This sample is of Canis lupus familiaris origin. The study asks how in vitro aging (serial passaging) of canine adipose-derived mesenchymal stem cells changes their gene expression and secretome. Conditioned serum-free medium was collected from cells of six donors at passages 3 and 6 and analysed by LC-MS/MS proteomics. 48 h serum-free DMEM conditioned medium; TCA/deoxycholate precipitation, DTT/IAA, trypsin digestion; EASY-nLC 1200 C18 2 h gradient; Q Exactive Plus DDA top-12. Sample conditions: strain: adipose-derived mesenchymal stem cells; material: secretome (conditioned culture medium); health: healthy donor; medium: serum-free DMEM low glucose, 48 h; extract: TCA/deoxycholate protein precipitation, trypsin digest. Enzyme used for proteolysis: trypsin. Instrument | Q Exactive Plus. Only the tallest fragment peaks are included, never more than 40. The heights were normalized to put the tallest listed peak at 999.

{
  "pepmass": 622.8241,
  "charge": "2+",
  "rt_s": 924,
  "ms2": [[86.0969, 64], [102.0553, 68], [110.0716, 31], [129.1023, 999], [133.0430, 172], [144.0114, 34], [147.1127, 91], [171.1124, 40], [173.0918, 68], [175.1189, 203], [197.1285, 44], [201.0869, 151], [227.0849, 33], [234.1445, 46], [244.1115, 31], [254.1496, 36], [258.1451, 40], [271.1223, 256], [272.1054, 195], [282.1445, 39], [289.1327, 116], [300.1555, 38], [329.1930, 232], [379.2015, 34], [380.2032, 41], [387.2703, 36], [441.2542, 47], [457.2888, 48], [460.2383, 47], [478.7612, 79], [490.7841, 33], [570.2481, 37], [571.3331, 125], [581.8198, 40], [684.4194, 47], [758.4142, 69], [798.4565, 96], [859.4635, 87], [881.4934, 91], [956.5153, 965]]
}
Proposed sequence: EAVM[Oxidation]NINKPGR
ID confidence: confident, 99%
Modifications: oxidation on M4; Calculated mass: 1243.6343 Da; Precursor mass error: -0.5 ppm; Matched intensity: 26%; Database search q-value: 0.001; Precursor neutral mass: 1243.634 Da; Residues the ladder does not order: E1-A2, P9-G10
Explained peaks: 86.10 = immonium L/I; 102.06 = a1; 173.09 = a2; 175.12 = y1; 201.09 = b2; 282.14 = b3-H2O; 300.16 = b3; 329.19 = y3; 457.29 = y4; 571.33 = y5; 684.42 = y6; 798.46 = y7; 881.49 = y8-CH4SO
Probably mixed in: C[Carbamidomethyl]KPTNQEIVR (2+), giving 289.13 = b2; 387.27 = y3; 758.41 = y6; 859.46 = y7; 956.52 = y8